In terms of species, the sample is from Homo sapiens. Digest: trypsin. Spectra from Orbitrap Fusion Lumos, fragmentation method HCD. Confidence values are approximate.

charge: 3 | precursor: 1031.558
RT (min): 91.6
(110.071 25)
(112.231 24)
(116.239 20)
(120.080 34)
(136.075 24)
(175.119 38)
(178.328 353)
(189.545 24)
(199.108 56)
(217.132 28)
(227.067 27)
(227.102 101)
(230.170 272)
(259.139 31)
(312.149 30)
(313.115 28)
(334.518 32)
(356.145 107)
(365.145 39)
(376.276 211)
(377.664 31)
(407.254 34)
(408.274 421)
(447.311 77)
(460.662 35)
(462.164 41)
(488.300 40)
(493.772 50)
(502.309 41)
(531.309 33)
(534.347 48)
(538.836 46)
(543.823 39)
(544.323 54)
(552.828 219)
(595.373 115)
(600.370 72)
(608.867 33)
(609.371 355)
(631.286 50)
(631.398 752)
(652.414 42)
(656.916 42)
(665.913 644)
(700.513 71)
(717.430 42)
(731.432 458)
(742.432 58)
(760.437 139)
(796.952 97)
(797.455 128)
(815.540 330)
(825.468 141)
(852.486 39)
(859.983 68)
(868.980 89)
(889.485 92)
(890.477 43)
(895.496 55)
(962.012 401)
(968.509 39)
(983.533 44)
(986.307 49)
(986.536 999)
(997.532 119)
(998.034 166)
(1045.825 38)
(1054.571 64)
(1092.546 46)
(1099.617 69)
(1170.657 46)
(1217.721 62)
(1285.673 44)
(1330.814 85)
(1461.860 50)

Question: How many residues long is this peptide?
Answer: 23 residues.

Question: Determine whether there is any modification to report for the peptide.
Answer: Yes. Reportable: a TMT 6/10/11-plex tag on the N-terminus, a TMT 6/10/11-plex tag on K2, deamidation on N3 and a TMT 6/10/11-plex tag on K23.

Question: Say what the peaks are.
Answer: 376.276 = y1 | 447.311 = y2 | 534.347 = y3 | 631.398 = y4 | 760.437 = y5 | 889.485 = y6 | 986.536 = y7 | 493.772 = y7^2 | 1099.617 = y8 | 1170.657 = y9 | 1285.673 = y10 | 700.513 = b2 | 815.540 = b3 | 408.274 = b3^2 | 502.309 = b5^2 | 552.828 = b6^2 | 609.371 = b7^2 | 1330.814 = b8 | 665.913 = b8^2 | 1461.860 = b9 | 731.432 = b9^2 | 796.952 = b10^2 | 825.468 = b11^2 | 868.980 = b12^2 | 962.012 = b14^2 | 997.532 = b15^2 | 742.432 = y5-H2O | 543.823 = b6-H2O^2 | 600.370 = b7-H2O^2 | 859.983 = b12-H2O^2 | 895.496 = b13-H2O^2 | 199.108 = PE-CO internal | 227.102 = PE internal | 356.145 = PEE internal | 230.170 = intact tag | 797.455 = b10^2 isotope | 998.034 = b15^2 isotope

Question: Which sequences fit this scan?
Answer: {"(tmt)-IK(tmt)N(deam)GMTLLMMGSADALPEEPSAK(tmt)": "99%"}

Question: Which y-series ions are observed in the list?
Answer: y1, y2, y3, y4, y5, y6, y7, y8, y9 and y10.

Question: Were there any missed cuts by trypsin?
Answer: Yes, 1: after K2.

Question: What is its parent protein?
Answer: Ubiquitin carboxyl-terminal hydrolase 14 (USP14, P54578), residues 63 to 85.

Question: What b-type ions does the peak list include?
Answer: b2, b3, b5, b6, b7, b8, b9, b10, b11, b12, b14 and b15.